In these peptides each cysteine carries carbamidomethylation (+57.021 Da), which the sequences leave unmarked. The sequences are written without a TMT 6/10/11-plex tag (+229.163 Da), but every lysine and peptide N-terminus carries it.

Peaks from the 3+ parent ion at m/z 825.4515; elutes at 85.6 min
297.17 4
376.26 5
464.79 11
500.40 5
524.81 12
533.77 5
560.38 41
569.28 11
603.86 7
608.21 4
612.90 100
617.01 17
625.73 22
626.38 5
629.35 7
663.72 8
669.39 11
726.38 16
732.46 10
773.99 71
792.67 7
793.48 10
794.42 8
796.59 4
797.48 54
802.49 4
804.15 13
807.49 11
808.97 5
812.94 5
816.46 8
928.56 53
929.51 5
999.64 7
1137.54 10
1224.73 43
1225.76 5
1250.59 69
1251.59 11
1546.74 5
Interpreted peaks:
376.26  y1
464.79  y7^2+
500.40  y8^2+
533.77  b8^2+
560.38  y3
569.28  b9^2+
603.86  y10-H2O^2+
612.90  y10^2+
617.01  b10-H2O^2+
625.73  b10^2+
669.39  y11^2+
732.46  y5
773.99  b13^2+
928.56  y7
999.64  y8
1137.54  b9
1224.73  y10
1225.76  y10 iso1
1250.59  b10
1251.59  b10 iso1
1546.74  b13
Peptide: TM[+15.9949]NTSGQTALPQAPVN[+0.9840]GLAK, 90%
PTMs: oxidation on M2 and deamidation on N16 | Error: +3.0 ppm | Cleavages seen: 8 of 19 | From protein: KAT8 regulatory NSL complex subunit 1 (KANSL1, Q7Z3B3) | Residues: 140-159 | Precursor neutral mass: 2473.333 Da | Order not shown by the fragments: T1-T8, P11-Q12, P14-V15, N16-G17, L18-A19

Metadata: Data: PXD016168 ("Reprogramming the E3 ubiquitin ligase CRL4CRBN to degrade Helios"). The analysed material came from Homo sapiens. Recorded for this sample: run type: fraction series; strain: Jurkat; material: cells; health: T-cell acute lymphoblastic leukemia cell line; time: 4 hours; tmt channels: vehicle (DMSO) x3, ALV1 1 µM, ALV2 1 µM; fraction: 3. Digestion of the proteins employed trypsin. The instrument in this experiment was Orbitrap Fusion Lumos; ions were fragmented by CID. Fragments were measured at unit resolution, so match them within 0.5 m/z.